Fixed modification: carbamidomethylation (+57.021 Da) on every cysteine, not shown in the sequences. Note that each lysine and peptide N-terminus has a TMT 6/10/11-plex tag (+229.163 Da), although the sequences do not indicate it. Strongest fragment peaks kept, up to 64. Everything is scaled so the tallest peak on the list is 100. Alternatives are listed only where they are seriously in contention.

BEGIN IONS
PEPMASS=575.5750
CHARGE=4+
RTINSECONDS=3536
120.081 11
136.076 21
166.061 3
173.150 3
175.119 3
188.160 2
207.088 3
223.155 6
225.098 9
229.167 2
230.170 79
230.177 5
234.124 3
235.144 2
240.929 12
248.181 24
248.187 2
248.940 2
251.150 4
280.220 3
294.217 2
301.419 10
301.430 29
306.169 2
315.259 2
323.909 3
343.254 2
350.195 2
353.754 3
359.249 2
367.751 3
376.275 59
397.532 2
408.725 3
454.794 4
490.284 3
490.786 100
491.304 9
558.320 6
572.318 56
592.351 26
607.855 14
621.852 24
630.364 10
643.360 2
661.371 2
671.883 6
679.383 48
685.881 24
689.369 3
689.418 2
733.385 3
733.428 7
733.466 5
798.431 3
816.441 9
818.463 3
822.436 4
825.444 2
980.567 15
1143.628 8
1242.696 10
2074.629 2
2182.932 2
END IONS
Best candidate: KFMDYVQLHSTDK (firm)
Modified residues: only the fixed ones | Elemental formula: C96[13C]12H170N21[15N]3O28S | Error: +2.5 ppm | Intensity explained: 73% | Cleavages seen: 11 of 12 | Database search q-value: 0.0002 | From protein: SH3 and multiple ankyrin repeat domains protein 3 (Shank3, Q4ACU6) | Species: Mus musculus | Order taken from the database: M3-D4
Annotation:
376.275  y1
491.304  y2
592.351  y3
679.383  y4
816.441  y5
408.725  y5++
294.217  b1++
367.751  b2++
980.567  b4
490.786  b4++
1143.628  b5
572.318  b5++
1242.696  b6
621.852  b6++
685.881  b7++
359.249  y1-NH3
661.371  y4-H2O
798.431  y5-H2O
207.088  internal HS-H2O
223.155  internal LH-CO
225.098  internal HS
251.150  internal LH
120.081  imm F
136.076  imm Y
230.170  whole tag

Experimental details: Sampled organism(s): Mus musculus. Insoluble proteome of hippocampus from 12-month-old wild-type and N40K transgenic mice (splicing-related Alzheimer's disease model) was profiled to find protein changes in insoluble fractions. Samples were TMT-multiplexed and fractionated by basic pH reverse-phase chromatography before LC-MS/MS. Sample conditions: run type: fraction series; material: hippocampus; time: 12 months of age; extract: RIPA-insoluble fraction (8 M urea, 2% SDS); tmt mix: wild type and N40K transgenic; fraction: 33. The proteins underwent trypsin digestion. Mass spectrometer Q Exactive HF, fragmentation HCD.